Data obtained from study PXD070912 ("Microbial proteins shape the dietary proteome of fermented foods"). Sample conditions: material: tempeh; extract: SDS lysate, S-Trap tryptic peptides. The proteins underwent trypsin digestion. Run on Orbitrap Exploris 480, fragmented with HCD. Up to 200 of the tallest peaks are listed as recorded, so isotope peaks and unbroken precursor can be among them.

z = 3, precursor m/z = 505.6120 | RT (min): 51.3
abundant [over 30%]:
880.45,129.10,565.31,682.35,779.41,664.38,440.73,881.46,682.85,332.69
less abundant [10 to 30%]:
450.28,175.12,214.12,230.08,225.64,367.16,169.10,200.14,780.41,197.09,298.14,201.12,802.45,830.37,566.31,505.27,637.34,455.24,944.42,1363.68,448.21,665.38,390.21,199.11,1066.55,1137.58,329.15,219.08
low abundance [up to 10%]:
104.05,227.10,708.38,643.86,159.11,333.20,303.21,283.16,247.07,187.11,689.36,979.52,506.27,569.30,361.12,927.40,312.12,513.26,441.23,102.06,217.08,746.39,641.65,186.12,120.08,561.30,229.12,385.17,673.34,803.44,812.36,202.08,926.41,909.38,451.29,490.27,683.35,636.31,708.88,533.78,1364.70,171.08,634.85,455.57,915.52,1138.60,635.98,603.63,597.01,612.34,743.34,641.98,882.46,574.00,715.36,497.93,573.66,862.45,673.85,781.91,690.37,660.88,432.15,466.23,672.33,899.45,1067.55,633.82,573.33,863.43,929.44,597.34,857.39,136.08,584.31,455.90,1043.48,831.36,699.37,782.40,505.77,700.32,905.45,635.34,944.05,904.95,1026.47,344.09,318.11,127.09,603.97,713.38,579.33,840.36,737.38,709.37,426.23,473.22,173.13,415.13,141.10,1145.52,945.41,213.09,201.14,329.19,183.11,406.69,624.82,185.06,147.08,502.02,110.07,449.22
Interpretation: VEENKILQISGER (confidence 0.90)
Precursor mass error: +2.7 ppm
Bond coverage: 9 of 12
Cleavage: one end was not made by the enzyme
Annotated peaks: imm. E at 102.06 | y1+ at 175.12 | a2+ at 201.12 | b2+ at 229.12 | y4+ at 448.21 | y4+ isotope at 449.22 | y5+ at 561.30 | y10++ at 579.33 | b11-H2O++ at 597.34 | y11-H2O++ at 634.85 | y11-H2O++ isotope at 635.34 | y11++ at 643.86 | y6-NH3+ at 672.33 | y6+ at 689.36 | y6+ isotope at 690.37 | y12-H2O++ at 699.37 | y12++ at 708.38 | y12++ isotope at 708.88 | b6+ at 713.38 | y7+ at 802.45 | y8+ at 915.52